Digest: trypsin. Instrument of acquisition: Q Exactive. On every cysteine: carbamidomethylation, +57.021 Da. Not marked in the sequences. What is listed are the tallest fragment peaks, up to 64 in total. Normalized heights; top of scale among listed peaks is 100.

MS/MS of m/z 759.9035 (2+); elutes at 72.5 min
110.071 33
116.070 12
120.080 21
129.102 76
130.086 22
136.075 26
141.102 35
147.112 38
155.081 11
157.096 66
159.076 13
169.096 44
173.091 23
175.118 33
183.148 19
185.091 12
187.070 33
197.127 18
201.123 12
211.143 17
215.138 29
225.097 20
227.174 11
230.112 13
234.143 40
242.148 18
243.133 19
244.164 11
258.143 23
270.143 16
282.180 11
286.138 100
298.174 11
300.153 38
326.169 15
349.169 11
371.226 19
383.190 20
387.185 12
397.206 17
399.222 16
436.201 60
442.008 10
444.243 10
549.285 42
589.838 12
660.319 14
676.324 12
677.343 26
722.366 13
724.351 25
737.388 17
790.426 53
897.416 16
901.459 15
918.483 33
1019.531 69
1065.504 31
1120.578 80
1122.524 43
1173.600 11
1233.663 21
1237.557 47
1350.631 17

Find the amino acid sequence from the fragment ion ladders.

The 2+ precursor at m/z 759.9035 corresponds to a neutral mass of 1517.792 Da.

Stepping through the y ions from the C-terminus, beginning from water plus a proton (19.018):
y1 147.112: +128.094 = K
y2 234.143: +87.031 = S
y3 349.169: +115.026 = D
y4 436.201: +87.032 = S
y5 549.285: +113.084 = L/I
y6 677.343: +128.058 = Q
y7 790.426: +113.083 = L/I
y8 918.483: +128.057 = Q
y9 1019.531: +101.048 = T
y10 1120.578: +101.047 = T
y11 1233.663: +113.085 = L/I
From the last y ion to the intact peptide (MH+): 285.14 = a gap that could be E + R, or V + W

Here is the b series, read from the N-terminus and starting from a proton (1.007):
b? 157.096: +156.089 = a gap that could be R, or G + V
b? 286.138: +129.042 = E
b? 399.222: +113.084 = L/I

That gives [156.089]ELTTQLQLSDSK; these steps do not settle the rest. Mass does not tell L from I, so L stands for either.

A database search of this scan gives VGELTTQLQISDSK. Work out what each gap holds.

VG weighs 156.090, for the gap of 156.089.
Peptide mass: 1517.794 Da (calculated).

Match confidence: 0.99
Fragment assignments:
a2: 129.102
y1-NH3: 130.086
y1: 147.112
b2: 157.096
int(GE-CO): 159.076
int(GE): 187.070
int(LT-H2O): 197.127
int(IS): 201.123
int(LT): 215.138
int(TQ): 230.112
y2: 234.143
int(QL): 242.148
int(EL): 243.133
a3: 258.143
b3: 286.138
int(GEL): 300.153
y3: 349.169
a4: 371.226
b4: 399.222
y4: 436.201
int(LTTQ): 444.243
y5: 549.285
y6-NH3: 660.319
y6: 677.343
y7: 790.426
y8-NH3: 901.459
y8: 918.483
y9: 1019.531
y10: 1120.578
y11: 1233.663